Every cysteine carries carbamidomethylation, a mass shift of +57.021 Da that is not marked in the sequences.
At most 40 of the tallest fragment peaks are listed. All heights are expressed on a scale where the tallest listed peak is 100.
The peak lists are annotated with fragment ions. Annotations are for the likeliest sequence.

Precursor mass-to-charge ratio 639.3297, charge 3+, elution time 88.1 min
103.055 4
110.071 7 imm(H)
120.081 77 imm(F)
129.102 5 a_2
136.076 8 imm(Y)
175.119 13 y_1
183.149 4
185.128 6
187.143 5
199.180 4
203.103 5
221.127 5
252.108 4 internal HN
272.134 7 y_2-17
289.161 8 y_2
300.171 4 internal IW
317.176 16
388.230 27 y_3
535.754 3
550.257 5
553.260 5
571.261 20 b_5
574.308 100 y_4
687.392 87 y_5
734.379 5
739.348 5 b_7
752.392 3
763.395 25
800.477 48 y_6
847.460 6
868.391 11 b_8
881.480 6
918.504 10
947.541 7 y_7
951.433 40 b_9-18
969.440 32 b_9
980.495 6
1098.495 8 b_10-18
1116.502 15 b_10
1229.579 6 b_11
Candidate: GVYHNPAETFLIWVNR
Confidence in the match: 0.99
Modifications: none
Chemical formula: C90H130N24O23
Error: -3.5 ppm
Matched intensity: 81%
Backbone bonds with an ion: 10 of 15
Measured neutral mass: 1914.967 Da

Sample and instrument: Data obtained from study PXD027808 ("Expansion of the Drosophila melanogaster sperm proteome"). The sample was obtained from Drosophila melanogaster. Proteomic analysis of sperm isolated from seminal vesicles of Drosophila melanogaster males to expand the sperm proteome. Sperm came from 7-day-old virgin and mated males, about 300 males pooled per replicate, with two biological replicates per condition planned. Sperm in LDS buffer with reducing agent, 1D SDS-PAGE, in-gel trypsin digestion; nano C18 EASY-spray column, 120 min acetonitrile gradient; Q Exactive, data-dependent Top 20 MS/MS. Conditions of this sample: strain: w1118; material: sperm from seminal vesicles; time: 7 days old; medium: cornmeal medium. Enzyme used for proteolysis: trypsin. The instrument in this experiment was Q Exactive.